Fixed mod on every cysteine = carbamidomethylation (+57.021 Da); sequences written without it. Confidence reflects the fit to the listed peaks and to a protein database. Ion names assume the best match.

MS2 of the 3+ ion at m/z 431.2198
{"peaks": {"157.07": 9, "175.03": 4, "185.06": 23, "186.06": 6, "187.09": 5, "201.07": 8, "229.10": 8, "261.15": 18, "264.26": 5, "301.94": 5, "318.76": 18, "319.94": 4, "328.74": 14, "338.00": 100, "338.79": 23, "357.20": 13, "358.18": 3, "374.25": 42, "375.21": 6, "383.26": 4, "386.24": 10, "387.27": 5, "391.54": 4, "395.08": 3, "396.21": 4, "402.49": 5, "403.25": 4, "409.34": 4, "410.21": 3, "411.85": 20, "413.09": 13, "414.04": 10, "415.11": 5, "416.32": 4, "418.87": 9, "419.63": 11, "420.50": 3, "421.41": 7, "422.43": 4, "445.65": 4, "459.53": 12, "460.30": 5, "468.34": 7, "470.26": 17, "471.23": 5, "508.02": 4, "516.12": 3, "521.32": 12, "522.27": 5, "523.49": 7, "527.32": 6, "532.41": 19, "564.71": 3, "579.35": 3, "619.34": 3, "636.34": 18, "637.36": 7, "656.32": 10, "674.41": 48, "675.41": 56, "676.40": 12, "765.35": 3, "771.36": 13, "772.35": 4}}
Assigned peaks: a2 (201.07), b2 (229.10), y2 (261.15), y5²⁺ (318.76), b6²⁺ (328.74), b3 (357.20), b3+i (358.18), y3 (374.25), y3+i (375.21), y6²⁺ (383.26), b7²⁺ (386.24), y7²⁺ (411.85), y8²⁺ (468.34), b4 (470.26), b4+i (471.23), y4 (521.32), y4+i (522.27), b5 (527.32), y9²⁺ (532.41), y5 (636.34), y5+i (637.36), b6 (656.32), y6 (765.35), b7 (771.36), b7+i (772.35)
Proposed sequence: DIQLGEDFINK
Est. probability: 0.99
Mods: none
Calculated monoisotopic mass: 1290.6456 Da
Precursor error: -6.2 ppm
Explained intensity: 40%
Backbone bonds with an ion: 8 of 10
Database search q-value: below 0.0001
Neutral mass: 1290.638 Da
Order not fixed by the main ion series: D1-I2, N10-K11

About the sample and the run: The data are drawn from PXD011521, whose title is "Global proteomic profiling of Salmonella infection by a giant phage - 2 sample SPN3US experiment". enzyme=trypsin. Note that the instrument was LTQ Orbitrap Velos. Expect fragment mass errors of up to 0.5 m/z.